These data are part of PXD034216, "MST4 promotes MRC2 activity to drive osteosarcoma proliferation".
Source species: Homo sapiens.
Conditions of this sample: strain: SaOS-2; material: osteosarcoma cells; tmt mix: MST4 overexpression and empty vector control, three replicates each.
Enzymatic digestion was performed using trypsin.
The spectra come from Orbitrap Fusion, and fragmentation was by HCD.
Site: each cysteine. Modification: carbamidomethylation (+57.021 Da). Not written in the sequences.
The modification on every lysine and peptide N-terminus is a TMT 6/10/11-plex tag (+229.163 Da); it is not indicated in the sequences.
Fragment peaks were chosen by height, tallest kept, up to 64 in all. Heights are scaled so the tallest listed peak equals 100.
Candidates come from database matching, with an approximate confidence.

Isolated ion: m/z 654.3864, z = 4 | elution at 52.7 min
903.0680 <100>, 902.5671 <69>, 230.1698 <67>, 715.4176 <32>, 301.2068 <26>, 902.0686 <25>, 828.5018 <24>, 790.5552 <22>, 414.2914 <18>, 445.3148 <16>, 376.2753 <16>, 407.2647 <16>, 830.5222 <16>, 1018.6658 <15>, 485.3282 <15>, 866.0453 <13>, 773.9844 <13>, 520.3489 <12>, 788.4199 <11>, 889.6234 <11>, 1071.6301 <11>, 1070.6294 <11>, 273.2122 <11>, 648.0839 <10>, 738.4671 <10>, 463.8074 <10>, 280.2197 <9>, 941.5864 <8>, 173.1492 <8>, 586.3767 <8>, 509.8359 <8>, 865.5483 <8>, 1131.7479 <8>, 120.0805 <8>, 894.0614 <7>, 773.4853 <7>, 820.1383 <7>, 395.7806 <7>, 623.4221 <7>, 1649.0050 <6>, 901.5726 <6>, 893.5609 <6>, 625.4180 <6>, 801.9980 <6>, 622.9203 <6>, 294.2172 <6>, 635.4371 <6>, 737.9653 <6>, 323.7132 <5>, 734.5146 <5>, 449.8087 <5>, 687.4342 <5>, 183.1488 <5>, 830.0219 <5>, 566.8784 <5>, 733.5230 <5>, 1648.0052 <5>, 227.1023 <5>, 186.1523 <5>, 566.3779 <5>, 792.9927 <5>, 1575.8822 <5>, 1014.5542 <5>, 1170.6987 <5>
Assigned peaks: [(323.7132, "y3++ +KNR"), (788.4199, "y11++"), (1014.5542, "y15++"), (294.2172, "b1++ +K"), (407.2647, "b3++ +PE"), (463.8074, "b4++ +I"), (520.3489, "b5++ +L"), (625.4180, "b7++ +PL"), (120.0805, "Imm-F"), (230.1698, "whole tag")]
Sequence: KPEILPLFQEAEDKNR, probability 90%
Modified residues: only the fixed ones
Chemical formula: C110[13C]12H199N26[15N]3O33
Error: +2.5 ppm
Share of listed intensity explained: 17%
Source protein: Cytoplasmic dynein 2 heavy chain 1 (DYNC2H1, Q8NCM8)
Residues: 980-995
Observed mass: 2613.516 Da